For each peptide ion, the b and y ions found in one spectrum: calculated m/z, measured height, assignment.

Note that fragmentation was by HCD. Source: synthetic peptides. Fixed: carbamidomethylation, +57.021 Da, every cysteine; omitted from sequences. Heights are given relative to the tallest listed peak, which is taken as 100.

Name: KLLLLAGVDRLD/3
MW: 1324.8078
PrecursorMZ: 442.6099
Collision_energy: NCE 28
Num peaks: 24
134.045 5 y1
242.186 1 b2
247.129 2 y2
259.632 1 y4++
291.223 2 b5++
309.166 13 y5++
326.741 6 b6++
337.677 5 y6++
355.270 7 b3
373.196 11 y7++
403.230 10 y3
429.738 1 y8++
468.354 63 b4
518.257 97 y4
540.350 3 b10++
581.438 74 b5
596.892 1 b11++
617.325 24 y5
652.476 12 b6
674.347 100 y6
709.497 26 b7
745.384 39 y7
808.565 1 b8
858.468 1 y8

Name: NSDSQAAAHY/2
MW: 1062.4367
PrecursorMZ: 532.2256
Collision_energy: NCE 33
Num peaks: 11
182.081 10 y1
202.082 31 b2
317.109 25 b3
319.140 100 y2
390.177 31 y3
404.141 11 b4
461.214 33 y4
660.310 12 y6
747.342 51 y7
862.369 30 y8
949.401 17 y9

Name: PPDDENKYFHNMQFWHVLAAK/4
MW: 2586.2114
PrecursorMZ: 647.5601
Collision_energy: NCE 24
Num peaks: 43
147.113 38 y1
218.150 11 y2
289.187 11 y3
319.703 33 y6++
402.271 26 y4
412.742 13 y7++
425.167 14 b4
453.198 5 b11+++
480.209 15 b8++
486.277 6 y8++
494.587 12 y12+++
501.340 36 y5
539.565 19 b13+++
543.610 8 y13+++
553.743 8 b9++
554.209 9 b5
588.588 12 b14+++
597.964 21 y14+++
615.826 9 y10++
622.273 28 b10++
638.398 60 y6
650.614 17 b15+++
668.252 8 b6
672.848 27 y11++
678.677 13 y16+++
696.300 71 b16+++
721.691 11 y17+++
729.323 30 b17+++
741.377 42 y12++
760.034 8 y18+++
767.018 37 b18+++
790.697 51 b19+++
796.347 19 b7
798.376 24 y19+++
808.844 21 b13++
814.376 37 b20+++
814.911 26 y13++
824.478 15 y7
830.727 100 y20+++
882.378 34 b14++
896.443 14 y14++
971.546 13 y8
975.417 12 b15++

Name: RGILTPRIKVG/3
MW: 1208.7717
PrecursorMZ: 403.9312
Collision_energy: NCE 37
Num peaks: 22
152.105 1 y3++
175.108 11 y2
214.130 4 b2
271.176 2 b5++
303.203 3 y3
327.214 62 b3
335.224 2 y6++
397.753 37 b7++
416.287 1 y4
440.298 69 b4
442.290 1 y8++
454.295 20 b8++
518.343 100 b9++
527.343 2 y10++
541.346 17 b5
572.388 2 y5
638.398 2 b6
669.441 32 y6
770.488 5 y7
883.572 3 y8
907.584 1 b8
1053.678 1 y10

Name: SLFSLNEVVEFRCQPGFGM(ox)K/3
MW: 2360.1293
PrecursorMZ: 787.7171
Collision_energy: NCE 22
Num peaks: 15
147.113 1 y1
201.123 20 b2
348.192 7 b3
435.224 3 b4
622.289 6 y10++
686.810 7 y11++
736.345 12 y12++
780.371 3 y7
785.879 18 y13++
850.400 14 y14++
907.422 51 y15++
932.457 3 b16++
963.964 21 y16++
1007.480 62 y17++
1081.014 100 y18++

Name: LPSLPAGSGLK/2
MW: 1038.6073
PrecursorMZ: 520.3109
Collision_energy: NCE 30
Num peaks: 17
147.113 12 y1
211.144 16 b2
260.197 3 y2
298.176 24 b3
315.184 11 y7++
317.218 1 y3
371.727 3 y8++
404.250 1 y4
411.260 8 b4
461.272 3 y5
463.769 100 y10++
532.309 1 y6
629.362 84 y7
742.446 12 y8
780.425 2 b9
829.478 41 y9
926.531 15 y10

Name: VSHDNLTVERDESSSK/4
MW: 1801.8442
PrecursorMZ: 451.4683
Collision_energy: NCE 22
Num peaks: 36
147.113 1 y1
187.108 1 b2
220.100 1 b4++
234.145 1 y2
270.131 1 y7+++
277.122 1 b5++
321.177 1 y3
324.167 1 b3
333.664 4 b6++
346.168 5 y9+++
379.851 7 y10+++
384.188 7 b7++
384.532 1 b10+++
404.693 2 y7++
408.209 1 y4
417.546 2 y11+++
433.722 1 b8++
439.194 1 b4
455.560 1 y12+++
469.215 26 y8++
518.749 95 y9++
537.251 1 y5
539.589 2 y14+++
552.920 1 b15+++
553.237 15 b5
568.599 32 y15+++
569.273 100 y10++
625.815 3 y11++
652.278 1 y6
666.321 11 b6
682.836 1 y12++
698.329 1 b12++
740.350 1 y13++
741.845 1 b13++
767.368 2 b7
937.422 1 y8

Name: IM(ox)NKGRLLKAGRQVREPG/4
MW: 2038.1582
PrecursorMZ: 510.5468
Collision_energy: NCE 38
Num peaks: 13
173.092 37 y2
261.127 4 b2
485.265 8 y9++
493.967 4 y13+++
512.974 25 y14+++
549.312 16 y10++
555.673 28 y15+++
557.304 7 y5
593.687 100 y16+++
605.854 6 y11++
642.699 44 y17+++
662.396 9 y12++
685.363 9 y6

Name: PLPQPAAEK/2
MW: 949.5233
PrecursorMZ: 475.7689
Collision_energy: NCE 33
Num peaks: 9
147.113 25 y1
211.144 30 b2
258.145 3 y5++
347.193 5 y3
370.701 50 y7++
515.282 100 y5
643.341 8 y6
740.394 83 y7
853.478 8 y8

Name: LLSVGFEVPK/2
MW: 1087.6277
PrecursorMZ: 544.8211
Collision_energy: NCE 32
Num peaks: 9
147.113 12 y1
227.175 67 b2
244.166 56 y2
314.207 13 b3
343.234 11 y3
676.366 48 y6
775.435 17 y7
862.467 100 y8
975.551 12 y9

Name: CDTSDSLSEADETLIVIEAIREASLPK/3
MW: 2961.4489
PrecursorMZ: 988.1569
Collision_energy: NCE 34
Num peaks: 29
147.113 15 y1
244.166 100 y2
276.065 60 b2
357.250 8 y3
377.113 56 b3
444.282 5 y4
464.145 6 b4
579.172 19 b5
613.859 6 y11++
644.361 8 y6
663.393 9 y12++
666.204 7 b6
719.935 6 y13++
800.462 12 y7
891.522 9 y16++
949.036 12 y17++
984.584 34 y9
1049.076 19 y19++
1092.592 50 y20++
1113.626 23 y10
1149.134 15 y21++
1192.650 19 y22++
1226.710 37 y11
1250.163 8 y23++
1293.679 12 y24++
1325.779 43 y12
1344.203 8 y25++
1438.863 21 y13
1551.947 7 y14

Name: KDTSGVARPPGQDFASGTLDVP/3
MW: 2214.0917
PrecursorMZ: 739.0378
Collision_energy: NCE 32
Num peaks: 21
116.071 100 y1
173.092 4 b3++
215.139 14 y2
244.129 13 b2
330.166 7 y3
345.177 5 b3
408.222 3 b8++
432.209 3 b4
588.299 8 b6
655.328 20 b13++
659.336 5 b7
688.351 3 y7
728.863 17 b14++
764.381 44 b15++
807.897 23 b16++
815.437 17 b8
836.408 29 b17++
886.932 33 b18++
943.474 7 b19++
1000.987 59 b20++
1050.521 11 b21++

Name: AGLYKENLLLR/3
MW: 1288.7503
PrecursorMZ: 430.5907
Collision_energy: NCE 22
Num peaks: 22
129.066 11 b2
175.119 3 y1
201.147 2 y3++
242.150 6 b3
257.689 2 y4++
288.203 18 y2
388.701 2 b7++
401.287 30 y3
405.213 1 b4
443.279 16 y7++
445.243 2 b8++
514.371 5 y4
524.811 85 y8++
581.353 50 y9++
609.864 100 y10++
628.414 4 y5
662.351 1 b6
757.457 12 y6
776.394 13 b7
885.552 4 y7
889.478 7 b8
1048.615 1 y8